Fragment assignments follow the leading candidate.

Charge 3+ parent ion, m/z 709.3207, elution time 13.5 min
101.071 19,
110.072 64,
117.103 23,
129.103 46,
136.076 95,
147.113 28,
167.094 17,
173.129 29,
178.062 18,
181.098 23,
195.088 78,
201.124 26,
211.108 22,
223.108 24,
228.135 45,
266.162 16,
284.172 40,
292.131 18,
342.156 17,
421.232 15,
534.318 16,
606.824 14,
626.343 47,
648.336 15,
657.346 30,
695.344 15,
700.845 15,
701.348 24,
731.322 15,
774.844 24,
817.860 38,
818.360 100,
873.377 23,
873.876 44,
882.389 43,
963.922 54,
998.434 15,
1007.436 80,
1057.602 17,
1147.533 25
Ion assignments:
- Q immonium, 101.071
- H immonium, 110.072
- y1-H2O+, 129.103
- Y immonium, 136.076
- y1+, 147.113
- y3++, 167.094
- a2+, 173.129
- b2+, 201.124
- y14++, 817.860
- y15-NH3++, 873.377
- y15-NH3++ isotope, 873.876
- y17-NH3++, 998.434
Peptide call: ISYQSSSTEERHLN(deam)C(cam)GEK
Confidence: outside chance, 30%
Runners-up: -
Measured neutral mass: 2124.940 Da

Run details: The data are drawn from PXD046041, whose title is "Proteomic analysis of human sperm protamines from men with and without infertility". Organism: Homo sapiens. Conditions of this sample: material: sperm; extract: acid-extracted protamines, gel bands of protamine 1 and 2. Peptides were produced with trypsin as the protease. MS/MS acquired on Orbitrap Fusion Lumos.